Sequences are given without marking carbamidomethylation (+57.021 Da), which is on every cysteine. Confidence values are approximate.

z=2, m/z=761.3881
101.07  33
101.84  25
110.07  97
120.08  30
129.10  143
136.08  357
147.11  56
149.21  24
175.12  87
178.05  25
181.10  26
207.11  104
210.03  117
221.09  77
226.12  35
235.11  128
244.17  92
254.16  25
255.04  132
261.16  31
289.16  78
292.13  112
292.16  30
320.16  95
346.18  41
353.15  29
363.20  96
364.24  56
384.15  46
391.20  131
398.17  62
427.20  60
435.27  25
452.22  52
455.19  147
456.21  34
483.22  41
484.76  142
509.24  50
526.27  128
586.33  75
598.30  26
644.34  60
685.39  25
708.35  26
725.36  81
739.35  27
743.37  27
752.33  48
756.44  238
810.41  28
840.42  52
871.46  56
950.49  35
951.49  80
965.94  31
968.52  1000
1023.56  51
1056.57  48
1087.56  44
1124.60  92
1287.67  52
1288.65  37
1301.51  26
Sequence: YAYGVPDAVGREPK
Confidence: 0.99
Molecular formula: C69H104N18O21 | Monoisotopic mass: 1520.7623 Da | Precursor mass error: -0.5 ppm | Backbone bonds with an ion: 9 of 13 | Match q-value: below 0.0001 | Measured neutral mass: 1520.762 Da | Residues the ladder does not order: Y1-A2, A8-V9, G10-E12
What each peak is: 129.10 [y(1)-H2O] | 136.08 [Imm-Y] | 147.11 [y(1)] | 207.11 [a(2)] | 221.09 [internal YG] | 235.11 [b(2)] | 244.17 [y(2)] | 292.13 [internal AYG] | 320.16 [internal YGV] | 391.20 [internal AYGV] | 398.17 [b(3)] | 427.20 [a(4)] | 455.19 [b(4)] | 484.76 [y(9)++] | 586.33 [y(5)] | 644.34 [y(12)++] | 756.44 [y(7)] | 871.46 [y(8)] | 951.49 [y(9)-NH3] | 968.52 [y(9)] | 1124.60 [y(11)] | 1287.67 [y(12)]

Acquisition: This one is from Dreissena rostriformis bugensis. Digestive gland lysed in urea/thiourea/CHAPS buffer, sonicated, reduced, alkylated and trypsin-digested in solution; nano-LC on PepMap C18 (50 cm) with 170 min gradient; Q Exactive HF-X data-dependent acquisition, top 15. Recorded for this sample: material: digestive gland. The sample was digested using trypsin. Mass spectrometer used: Q Exactive HF-X.